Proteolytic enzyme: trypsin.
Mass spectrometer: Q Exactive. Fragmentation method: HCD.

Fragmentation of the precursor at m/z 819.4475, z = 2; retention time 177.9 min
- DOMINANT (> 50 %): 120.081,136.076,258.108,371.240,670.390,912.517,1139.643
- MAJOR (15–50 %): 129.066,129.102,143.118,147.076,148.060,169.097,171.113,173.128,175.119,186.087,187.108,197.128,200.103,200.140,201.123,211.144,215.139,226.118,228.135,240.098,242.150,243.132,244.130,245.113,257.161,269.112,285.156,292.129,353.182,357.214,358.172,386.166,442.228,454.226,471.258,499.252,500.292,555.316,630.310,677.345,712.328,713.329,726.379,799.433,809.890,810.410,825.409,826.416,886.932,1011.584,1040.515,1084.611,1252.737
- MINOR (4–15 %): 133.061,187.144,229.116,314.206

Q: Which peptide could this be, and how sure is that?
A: GAEQIQVLEGLEPVR
Match confidence: 0.99
Competing matches: nothing close

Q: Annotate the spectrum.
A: 129.066 b2, 175.119 y1, 240.098 b3-H2O, 257.161 y2-NH3, 258.108 b3, 358.172 a4, 371.240 y3, 386.166 b4, 442.228 internal AEQI, 471.258 a5, 499.252 b5, 670.390 y6, 726.379 b7, 799.433 y7, 912.517 y8, 1011.584 y9, 1139.643 y10, 1252.737 y11

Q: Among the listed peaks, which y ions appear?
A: y1, y3, y6, y7, y8, y9, y10 and y11.

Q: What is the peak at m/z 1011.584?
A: m/z: 1011.584 | Ion: y9 | Description: the last 9 residues (VLEGLEPVR), charge 1+

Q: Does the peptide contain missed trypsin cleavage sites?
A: Zero.

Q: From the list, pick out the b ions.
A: b2, b3, b4, b5 and b7.